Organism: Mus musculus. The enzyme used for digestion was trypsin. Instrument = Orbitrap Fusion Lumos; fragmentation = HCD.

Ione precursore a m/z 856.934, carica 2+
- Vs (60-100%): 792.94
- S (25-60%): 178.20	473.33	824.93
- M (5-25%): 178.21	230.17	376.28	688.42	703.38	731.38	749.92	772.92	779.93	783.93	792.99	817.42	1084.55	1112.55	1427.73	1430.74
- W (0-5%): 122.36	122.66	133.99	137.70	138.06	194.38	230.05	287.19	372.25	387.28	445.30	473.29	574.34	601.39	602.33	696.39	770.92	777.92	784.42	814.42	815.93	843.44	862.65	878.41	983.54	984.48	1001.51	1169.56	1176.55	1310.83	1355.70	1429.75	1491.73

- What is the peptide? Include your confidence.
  {"(+229.16)-GSVEEM(+15.99)M(+15.99)SQPK(+229.16)": 0.99}

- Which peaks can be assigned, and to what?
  {"376.28": "y1+", "473.33": "y2+", "601.39": "y3+", "688.42": "y4+", "287.19": "b1+", "473.29": "b3+", "602.33": "b4+", "731.38": "b5+", "878.41": "b6+", "814.42": "b6-CH4SO+", "445.30": "a3+", "574.34": "a4+", "703.38": "a5+", "824.93": "p-CH4SO++", "230.17": "tag ion"}

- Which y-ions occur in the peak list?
  y1, y2, y3 and y4.

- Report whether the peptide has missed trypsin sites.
  No missed cleavages.

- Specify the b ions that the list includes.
  b1, b3, b4, b5 and b6.